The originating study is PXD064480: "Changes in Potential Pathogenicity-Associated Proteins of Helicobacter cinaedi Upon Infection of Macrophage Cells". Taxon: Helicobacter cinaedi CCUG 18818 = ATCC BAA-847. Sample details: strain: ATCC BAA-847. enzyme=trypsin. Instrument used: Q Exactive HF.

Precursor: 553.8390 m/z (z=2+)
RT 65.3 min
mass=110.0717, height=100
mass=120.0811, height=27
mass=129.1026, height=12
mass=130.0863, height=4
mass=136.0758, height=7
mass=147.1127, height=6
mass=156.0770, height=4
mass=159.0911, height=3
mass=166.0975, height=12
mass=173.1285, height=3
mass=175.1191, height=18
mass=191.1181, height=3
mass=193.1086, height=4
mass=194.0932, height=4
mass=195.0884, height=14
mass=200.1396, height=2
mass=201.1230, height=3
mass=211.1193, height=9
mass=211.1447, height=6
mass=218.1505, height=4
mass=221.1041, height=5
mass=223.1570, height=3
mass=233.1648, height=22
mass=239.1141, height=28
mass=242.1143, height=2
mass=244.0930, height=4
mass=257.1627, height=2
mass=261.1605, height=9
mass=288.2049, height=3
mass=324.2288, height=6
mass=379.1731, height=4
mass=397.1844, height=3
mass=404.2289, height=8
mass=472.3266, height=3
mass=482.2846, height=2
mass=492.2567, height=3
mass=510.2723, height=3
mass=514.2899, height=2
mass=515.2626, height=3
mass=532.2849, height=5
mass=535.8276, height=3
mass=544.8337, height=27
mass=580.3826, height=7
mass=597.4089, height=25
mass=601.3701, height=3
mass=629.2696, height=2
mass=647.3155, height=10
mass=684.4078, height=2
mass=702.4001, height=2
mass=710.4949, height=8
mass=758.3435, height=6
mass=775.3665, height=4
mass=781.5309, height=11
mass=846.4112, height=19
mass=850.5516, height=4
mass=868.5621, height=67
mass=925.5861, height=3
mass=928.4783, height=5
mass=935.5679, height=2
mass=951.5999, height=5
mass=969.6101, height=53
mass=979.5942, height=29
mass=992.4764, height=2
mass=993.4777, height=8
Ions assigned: y1 175.1191, y5 597.4089, y6 710.4949, y7 781.5309, y8 868.5621, y9 969.6101, b2 239.1141, b4 397.1844, b5 510.2723, y2-NH3 257.1627, y5-NH3 580.3826, y8-H2O 850.5516, y9-H2O 951.5999, b2-H2O 221.1041, b4-H2O 379.1731, b5-H2O 492.2567, b7-H2O 702.4001, a2 211.1193, parent-H2O++ 544.8337, internal LP 211.1447, internal LPL 324.2288, imm(H) 110.0717
Peptide matches:
1) HTSALPLIVR (confidence 99%)
Theoretical neutral mass: 1105.6608 Da | Mass error: +2.4 ppm | Measured neutral mass: 1105.663 Da | Order not shown by the fragments: P6-V9